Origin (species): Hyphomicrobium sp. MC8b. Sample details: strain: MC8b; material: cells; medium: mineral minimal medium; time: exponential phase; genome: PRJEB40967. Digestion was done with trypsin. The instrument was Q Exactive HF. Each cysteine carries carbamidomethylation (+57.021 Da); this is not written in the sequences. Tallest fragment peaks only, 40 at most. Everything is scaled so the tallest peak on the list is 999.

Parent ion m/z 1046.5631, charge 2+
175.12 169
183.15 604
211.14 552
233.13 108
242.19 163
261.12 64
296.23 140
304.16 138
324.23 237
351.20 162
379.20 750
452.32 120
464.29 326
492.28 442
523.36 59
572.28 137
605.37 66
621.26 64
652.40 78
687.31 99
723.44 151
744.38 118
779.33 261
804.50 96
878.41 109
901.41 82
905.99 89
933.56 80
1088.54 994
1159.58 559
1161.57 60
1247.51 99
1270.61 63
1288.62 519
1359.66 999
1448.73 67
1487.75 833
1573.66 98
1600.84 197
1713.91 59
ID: [Gln->pyro-Glu]-QAVPLIKAEAPLVGTGMEER
Match confidence: secure
Elemental formula: C92H154N24O29S | Precursor error: +3.9 ppm | Matched intensity: 88% | Cleavages seen: 13 of 19 | Observed mass: 2091.112 Da | Order not shown by the fragments: Q1-V3, P11-L12, G14-T15, G16-E18
Labelled peaks: 175.12 y1; 304.16 y2; 621.26 y5; 779.33 y7; 878.41 y8; 1088.54 y10; 1159.58 y11; 1288.62 y12; 1359.66 y13; 1487.75 y14; 744.38 y14(2+); 1600.84 y15; 1713.91 y16; 905.99 y17(2+); 379.20 b4; 492.28 b5; 605.37 b6; 804.50 b8; 1270.61 y12-H2O; 351.20 a4; 464.29 a5; 183.15 internal-PL-CO; 211.14 internal-PL; 242.19 internal-IK; 324.23 internal-PLI; 452.32 internal-PLIK; 523.36 internal-PLIKA; 652.40 internal-PLIKAE